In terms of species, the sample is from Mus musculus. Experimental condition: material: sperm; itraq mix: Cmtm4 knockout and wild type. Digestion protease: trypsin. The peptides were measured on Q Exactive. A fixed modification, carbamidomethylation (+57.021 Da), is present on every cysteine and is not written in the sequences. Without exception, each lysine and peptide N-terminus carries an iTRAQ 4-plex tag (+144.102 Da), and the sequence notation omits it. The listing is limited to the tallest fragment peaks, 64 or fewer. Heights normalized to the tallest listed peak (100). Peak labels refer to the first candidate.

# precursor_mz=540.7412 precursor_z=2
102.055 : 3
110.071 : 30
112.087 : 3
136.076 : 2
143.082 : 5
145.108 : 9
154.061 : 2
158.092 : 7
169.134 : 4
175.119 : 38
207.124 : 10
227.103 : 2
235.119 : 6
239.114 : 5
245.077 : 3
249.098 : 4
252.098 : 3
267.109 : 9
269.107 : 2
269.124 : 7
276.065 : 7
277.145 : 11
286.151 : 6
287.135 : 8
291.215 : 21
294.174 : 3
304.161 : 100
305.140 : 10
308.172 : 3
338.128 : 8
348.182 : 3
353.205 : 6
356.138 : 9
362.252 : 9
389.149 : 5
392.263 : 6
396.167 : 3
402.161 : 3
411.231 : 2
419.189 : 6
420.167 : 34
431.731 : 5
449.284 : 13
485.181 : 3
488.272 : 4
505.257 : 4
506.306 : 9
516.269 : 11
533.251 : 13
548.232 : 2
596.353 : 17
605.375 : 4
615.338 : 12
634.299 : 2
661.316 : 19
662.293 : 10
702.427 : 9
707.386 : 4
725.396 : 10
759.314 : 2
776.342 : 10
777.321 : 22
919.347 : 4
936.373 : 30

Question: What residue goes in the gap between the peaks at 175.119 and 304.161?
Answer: Difference 129.042, in line with glutamate (E) (residue mass 129.043).

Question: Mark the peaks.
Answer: y1 +R = 175.119; y2 +E = 304.161; y3 +D = 419.189; y4 +E = 548.232; y5 +L = 661.316; y6 +D = 776.342; b1 +C = 305.140; b2 +D = 420.167; b3 +L = 533.251; b4 +E = 662.293; b5 +D = 777.321; y1-NH3 = 158.092; y2-H2O = 286.151; y2-NH3 = 287.135; b2-H2O = 402.161; b5-H2O = 759.314; a1 = 277.145; a3 = 505.257; a4 = 634.299; internal-ED = 245.077; immonium E = 102.055; immonium R-NH3 = 112.087; tag ion = 145.108

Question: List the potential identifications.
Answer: CDLEDER
Match confidence: firm, 99%

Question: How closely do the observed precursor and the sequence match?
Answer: The calculated m/z is 540.7410, so the error is +0.3 ppm.

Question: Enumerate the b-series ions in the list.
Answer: b1, b2, b3, b4 and b5.